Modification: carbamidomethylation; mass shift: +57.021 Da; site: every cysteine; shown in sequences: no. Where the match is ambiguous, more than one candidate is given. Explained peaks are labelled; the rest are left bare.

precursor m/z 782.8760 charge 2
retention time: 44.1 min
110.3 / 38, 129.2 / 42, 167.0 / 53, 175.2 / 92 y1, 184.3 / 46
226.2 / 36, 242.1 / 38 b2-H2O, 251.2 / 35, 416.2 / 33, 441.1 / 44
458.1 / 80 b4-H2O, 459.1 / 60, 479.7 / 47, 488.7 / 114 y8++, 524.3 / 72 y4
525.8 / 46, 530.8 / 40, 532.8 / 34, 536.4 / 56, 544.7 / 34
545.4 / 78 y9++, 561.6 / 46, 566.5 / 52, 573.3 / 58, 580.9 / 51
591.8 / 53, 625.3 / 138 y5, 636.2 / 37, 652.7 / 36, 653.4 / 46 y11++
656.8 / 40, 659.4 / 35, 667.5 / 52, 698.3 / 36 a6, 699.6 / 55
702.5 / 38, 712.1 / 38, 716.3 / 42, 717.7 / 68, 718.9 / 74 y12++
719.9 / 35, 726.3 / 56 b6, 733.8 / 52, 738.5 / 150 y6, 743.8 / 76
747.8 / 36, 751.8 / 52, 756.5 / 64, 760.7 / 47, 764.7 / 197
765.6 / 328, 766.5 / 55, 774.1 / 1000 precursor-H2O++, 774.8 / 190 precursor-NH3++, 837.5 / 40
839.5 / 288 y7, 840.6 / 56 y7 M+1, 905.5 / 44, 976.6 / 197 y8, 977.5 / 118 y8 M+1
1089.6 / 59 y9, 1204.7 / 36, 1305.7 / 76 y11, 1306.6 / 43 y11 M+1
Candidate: QMTDLHTLTYGER, 99%
Chemical formula: C66H105N19O23S; Calculated mass: 1563.7351 Da; Error: +1.5 ppm; Share of listed intensity explained: 55%; Backbone bonds with an ion: 9 of 12; Measured neutral mass: 1563.737 Da

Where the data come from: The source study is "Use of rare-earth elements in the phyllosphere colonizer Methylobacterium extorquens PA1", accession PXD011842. Source organism: Methylorubrum extorquens PA1. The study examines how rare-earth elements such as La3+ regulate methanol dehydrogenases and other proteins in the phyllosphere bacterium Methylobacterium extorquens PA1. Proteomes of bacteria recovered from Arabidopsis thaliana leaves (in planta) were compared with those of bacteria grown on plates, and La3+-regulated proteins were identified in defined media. Sample conditions: strain: PA1; material: bacterial cells. enzyme=trypsin. Acquisition details: instrument Orbitrap Fusion, fragmentation HCD. Fragment tolerance: 0.5 m/z.